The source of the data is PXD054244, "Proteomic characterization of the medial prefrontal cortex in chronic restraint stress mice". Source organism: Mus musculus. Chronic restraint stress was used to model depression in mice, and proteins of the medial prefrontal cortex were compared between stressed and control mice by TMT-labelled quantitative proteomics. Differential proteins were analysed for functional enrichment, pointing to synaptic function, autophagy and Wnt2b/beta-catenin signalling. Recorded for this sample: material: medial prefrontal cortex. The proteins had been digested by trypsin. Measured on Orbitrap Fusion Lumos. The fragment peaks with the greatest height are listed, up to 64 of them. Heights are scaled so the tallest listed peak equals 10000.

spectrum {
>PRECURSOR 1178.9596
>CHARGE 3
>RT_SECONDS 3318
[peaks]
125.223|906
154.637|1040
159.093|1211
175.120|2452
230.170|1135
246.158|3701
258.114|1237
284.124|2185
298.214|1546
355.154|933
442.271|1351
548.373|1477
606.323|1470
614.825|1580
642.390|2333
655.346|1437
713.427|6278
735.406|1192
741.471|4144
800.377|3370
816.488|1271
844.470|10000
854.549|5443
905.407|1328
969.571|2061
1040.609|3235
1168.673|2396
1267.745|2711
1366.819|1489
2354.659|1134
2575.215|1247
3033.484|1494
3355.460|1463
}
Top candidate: (tmtpro)-HSLAMPGETVLNGNQEWVVQADLPLTAAIR
Certainty: 0.90
Close rivals: none found
PTMs: a TMTpro tag on the N-terminus | Bond coverage: 13 of 29 | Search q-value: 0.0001 | Species: Mus musculus | Residues the ladder does not order: S2-L3, P6-T9, V10-W17, P24-I29
Labelled peaks: immonium W 159.093; y1 175.120; int. PGE 284.124; b1 442.271; b9^2 614.825; b3 642.390; b10-18^2 655.346; b4 713.427; y7 741.471; b5 844.470; y8 854.549; y9 969.571; y10 1040.609; y11 1168.673; y12 1267.745; y13 1366.819